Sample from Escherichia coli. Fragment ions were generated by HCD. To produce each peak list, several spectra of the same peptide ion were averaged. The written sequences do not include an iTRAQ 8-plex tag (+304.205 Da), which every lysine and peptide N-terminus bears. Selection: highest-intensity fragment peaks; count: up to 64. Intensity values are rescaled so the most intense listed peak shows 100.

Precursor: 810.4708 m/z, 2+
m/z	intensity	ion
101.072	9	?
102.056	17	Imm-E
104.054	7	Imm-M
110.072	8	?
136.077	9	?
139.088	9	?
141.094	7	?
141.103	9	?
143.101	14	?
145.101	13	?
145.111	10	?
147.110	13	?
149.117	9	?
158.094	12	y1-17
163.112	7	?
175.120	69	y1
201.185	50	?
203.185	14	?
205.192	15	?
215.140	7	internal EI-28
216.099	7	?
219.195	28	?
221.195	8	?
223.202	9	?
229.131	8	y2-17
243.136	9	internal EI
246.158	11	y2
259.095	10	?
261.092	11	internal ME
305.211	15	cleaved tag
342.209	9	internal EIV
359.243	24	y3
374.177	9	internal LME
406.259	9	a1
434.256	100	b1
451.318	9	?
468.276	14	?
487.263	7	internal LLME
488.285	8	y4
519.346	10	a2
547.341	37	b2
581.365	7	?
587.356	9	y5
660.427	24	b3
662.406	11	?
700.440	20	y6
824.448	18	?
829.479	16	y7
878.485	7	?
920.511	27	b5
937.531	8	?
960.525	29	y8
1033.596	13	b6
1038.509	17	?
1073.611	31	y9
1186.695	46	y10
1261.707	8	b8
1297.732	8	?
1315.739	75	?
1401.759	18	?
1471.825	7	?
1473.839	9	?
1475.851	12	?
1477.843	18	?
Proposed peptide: ELLMEIVEIAR (confidence 0.99)
Modified residues: only the fixed ones
Formula: C65[13C]7H126N17[15N]O21S
Matched intensity: 55%
Species: Escherichia coli